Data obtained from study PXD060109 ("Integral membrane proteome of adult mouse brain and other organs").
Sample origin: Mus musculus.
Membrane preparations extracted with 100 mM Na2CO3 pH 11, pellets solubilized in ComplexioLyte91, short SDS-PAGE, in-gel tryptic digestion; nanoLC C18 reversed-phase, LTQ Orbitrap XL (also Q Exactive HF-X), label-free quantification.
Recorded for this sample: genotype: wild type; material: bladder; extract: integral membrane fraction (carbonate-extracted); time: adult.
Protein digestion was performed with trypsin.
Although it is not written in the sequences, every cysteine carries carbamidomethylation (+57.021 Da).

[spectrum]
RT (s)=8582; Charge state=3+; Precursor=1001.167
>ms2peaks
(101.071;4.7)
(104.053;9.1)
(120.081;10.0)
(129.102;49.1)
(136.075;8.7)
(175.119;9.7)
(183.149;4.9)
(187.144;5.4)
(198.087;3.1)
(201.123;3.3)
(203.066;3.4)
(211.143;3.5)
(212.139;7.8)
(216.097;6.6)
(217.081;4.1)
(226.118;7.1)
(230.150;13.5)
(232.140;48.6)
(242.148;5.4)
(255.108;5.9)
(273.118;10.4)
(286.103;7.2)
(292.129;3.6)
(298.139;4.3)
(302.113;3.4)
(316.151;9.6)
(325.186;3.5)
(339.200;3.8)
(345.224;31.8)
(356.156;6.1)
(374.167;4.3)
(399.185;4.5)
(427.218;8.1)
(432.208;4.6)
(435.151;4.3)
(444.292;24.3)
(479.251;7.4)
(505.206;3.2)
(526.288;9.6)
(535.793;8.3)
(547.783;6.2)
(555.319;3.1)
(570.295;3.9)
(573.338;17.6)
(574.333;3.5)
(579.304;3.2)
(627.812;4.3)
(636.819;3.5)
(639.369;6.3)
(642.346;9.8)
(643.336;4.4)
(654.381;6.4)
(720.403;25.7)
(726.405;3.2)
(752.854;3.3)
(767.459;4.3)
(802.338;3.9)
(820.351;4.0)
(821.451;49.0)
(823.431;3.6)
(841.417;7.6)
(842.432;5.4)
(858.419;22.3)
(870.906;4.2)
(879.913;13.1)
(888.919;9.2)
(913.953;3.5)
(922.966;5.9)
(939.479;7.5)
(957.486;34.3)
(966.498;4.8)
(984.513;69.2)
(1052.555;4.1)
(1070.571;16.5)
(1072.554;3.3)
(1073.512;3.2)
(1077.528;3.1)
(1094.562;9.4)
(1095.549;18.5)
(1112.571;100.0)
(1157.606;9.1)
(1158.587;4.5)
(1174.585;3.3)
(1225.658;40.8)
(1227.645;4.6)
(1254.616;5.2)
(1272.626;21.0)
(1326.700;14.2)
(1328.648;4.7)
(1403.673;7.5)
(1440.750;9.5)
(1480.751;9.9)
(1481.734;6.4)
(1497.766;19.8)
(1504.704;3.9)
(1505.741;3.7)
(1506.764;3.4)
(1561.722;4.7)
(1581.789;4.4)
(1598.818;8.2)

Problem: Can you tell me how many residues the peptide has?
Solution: 27 residues long.

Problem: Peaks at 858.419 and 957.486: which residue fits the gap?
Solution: The observed gap, 99.067, agrees with the residue mass of valine (V), 99.068.

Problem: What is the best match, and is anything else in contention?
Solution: DSTKPISEVLSDMTGNTIQYTFEVIGR
Est. probability: 99%

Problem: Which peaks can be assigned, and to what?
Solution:
- immonium Q, 101.07
- immonium M, 104.05
- immonium F, 120.08
- immonium Y, 136.08
- y1+, 175.12
- internal PI-CO, 183.15
- internal NT-H2O, 198.09
- internal IS, 201.12
- b2+, 203.07
- internal PI, 211.14
- internal TK-H2O, 212.14
- internal NT, 216.10
- internal SE, 217.08
- internal TK, 230.15
- y2+, 232.14
- internal IQ, 242.15
- internal TGN-H2O, 255.11
- internal TGN, 273.12
- b3-H2O+, 286.10
- internal QY, 292.13
- internal SEV-H2O, 298.14
- internal SEV, 316.15
- y3+, 345.22
- internal TGNT, 374.17
- internal PISE, 427.22
- b4+, 432.21
- internal SDMT, 435.15
- y4+, 444.29
- b9++, 479.25
- internal PISEV, 526.29
- b10++, 535.79
- y9-H2O++, 547.78
- y5-H2O+, 555.32
- b11-H2O++, 570.30
- y5+, 573.34
- b11++, 579.30
- b12-H2O++, 627.81
- b12++, 636.82
- internal PISEVL, 639.37
- b6+, 642.35
- y6+, 720.40
- b14++, 752.85
- y7+, 821.45
- b8+, 858.42
- b17-H2O++, 879.91
- b17++, 888.92
- b9-H2O+, 939.48
- b9+, 957.49
- y8-H2O+, 966.50
- y8+, 984.51
- b10-H2O+, 1052.56
- b10+, 1070.57
- y9-H2O+, 1094.56
- y9-NH3+, 1095.55
- y9+, 1112.57
- b11+, 1157.61
- y10+, 1225.66
- b12-H2O+, 1254.62
- b12+, 1272.63
- y11+, 1326.70
- b13+, 1403.67
- y12+, 1440.75
- y13-NH3+, 1480.75
- y13+, 1497.77
- b14+, 1504.70
- y14-NH3+, 1581.79
- y14+, 1598.82

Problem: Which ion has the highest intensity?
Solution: The ion y9+ gives the peak at m/z 1112.571; it corresponds to the last 9 residues (QYTFEVIGR), charge 1+.

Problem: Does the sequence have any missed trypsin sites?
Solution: Zero missed sites.

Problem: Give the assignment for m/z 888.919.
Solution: That peak, m/z 888.919, is b17++: the first 17 residues (DSTKPISEVLSDMTGNT), charge 2+.